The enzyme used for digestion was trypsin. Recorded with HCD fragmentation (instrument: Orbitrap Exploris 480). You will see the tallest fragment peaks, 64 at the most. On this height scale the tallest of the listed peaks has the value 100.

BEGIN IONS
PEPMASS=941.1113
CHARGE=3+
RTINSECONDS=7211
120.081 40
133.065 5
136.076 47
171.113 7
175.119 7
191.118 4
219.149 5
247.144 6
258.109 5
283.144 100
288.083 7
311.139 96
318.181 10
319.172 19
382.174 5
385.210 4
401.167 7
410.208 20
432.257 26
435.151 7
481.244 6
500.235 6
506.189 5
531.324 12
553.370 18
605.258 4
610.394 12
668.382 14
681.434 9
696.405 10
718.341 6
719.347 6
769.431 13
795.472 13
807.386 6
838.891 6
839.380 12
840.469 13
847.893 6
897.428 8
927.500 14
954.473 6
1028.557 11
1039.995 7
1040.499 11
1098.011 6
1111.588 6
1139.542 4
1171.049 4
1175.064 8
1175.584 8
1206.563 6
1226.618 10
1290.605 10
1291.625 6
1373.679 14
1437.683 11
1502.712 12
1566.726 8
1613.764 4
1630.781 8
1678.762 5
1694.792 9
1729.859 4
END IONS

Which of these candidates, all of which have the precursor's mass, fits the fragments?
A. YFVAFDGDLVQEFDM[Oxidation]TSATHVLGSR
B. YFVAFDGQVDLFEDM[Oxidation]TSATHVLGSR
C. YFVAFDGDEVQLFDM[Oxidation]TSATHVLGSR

A - YFVAFDGDLVQEFDM[Oxidation]TSATHVLGSR. The matched b and y ions number 23 for A, 18 for B and 19 for C.

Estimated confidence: 0.99
Labelled peaks:
* 120.081 = F immonium
* 136.076 = Y immonium
* 171.113 = int. VA
* 175.119 = y1
* 219.149 = int. FV-CO
* 247.144 = int. FV
* 258.109 = int. QE
* 283.144 = a2
* 288.083 = int. DGD
* 311.139 = b2
* 318.181 = int. FVA
* 319.172 = y3
* 385.210 = int. GDLV
* 401.167 = int. DGDL
* 410.208 = b3
* 432.257 = y4
* 435.151 = int. FDGD
* 481.244 = b4
* 531.324 = y5
* 668.382 = y6
* 719.347 = y13++
* 769.431 = y7
* 838.891 = y15-H2O++
* 839.380 = y15-NH3++
* 840.469 = y8
* 847.893 = y15++
* 897.428 = y16++
* 927.500 = y9
* 1028.557 = y10
* 1039.995 = y19++
* 1040.499 = y19++ M+1
* 1111.588 = y11-CH4SO
* 1171.049 = y21++
* 1175.584 = y11
* 1206.563 = y22++
* 1226.618 = y12-CH4SO
* 1290.605 = y12
* 1373.679 = y13-CH4SO
* 1437.683 = y13
* 1566.726 = y14
* 1630.781 = y15-CH4SO
* 1694.792 = y15
* 1729.859 = y16-CH4SO